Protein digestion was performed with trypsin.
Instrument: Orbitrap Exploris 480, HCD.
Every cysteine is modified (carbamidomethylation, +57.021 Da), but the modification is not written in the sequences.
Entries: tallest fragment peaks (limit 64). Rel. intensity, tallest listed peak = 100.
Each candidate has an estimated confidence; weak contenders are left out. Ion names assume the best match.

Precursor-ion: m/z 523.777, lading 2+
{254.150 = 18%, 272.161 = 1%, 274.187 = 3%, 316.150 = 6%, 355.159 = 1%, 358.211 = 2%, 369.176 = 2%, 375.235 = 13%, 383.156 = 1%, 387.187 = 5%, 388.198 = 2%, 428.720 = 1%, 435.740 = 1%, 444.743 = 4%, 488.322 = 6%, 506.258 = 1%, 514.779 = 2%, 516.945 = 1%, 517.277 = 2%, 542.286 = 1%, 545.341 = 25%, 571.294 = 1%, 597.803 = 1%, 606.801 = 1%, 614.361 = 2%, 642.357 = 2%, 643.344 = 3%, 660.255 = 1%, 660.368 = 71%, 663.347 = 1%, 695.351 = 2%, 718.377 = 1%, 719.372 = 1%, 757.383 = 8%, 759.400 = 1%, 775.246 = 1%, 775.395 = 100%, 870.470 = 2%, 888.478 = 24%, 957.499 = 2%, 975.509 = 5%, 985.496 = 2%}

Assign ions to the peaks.
y2 at 274.187 | y3 at 375.235 | y4 at 488.322 | y5 at 545.341 | y6 at 660.368 | y7 at 775.395 | y7²⁺ at 388.198 | y8 at 888.478 | y8²⁺ at 444.743 | y9 at 975.509 | b3 at 272.161 | b4 at 387.187 | y3-NH3 at 358.211 | y6-H2O at 642.357 | y6-NH3 at 643.344 | y7-H2O at 757.383 | y8-H2O at 870.470 | y8-H2O²⁺ at 435.740 | y9-H2O at 957.499 | b3-H2O at 254.150 | b4-H2O at 369.176 | SLD internal at 316.150

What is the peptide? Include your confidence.
ASLDN(deam)GITVR (confident, 99%)

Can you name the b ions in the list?
b3 and b4.

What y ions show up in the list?
y2, y3, y4, y5, y6, y7, y8 and y9.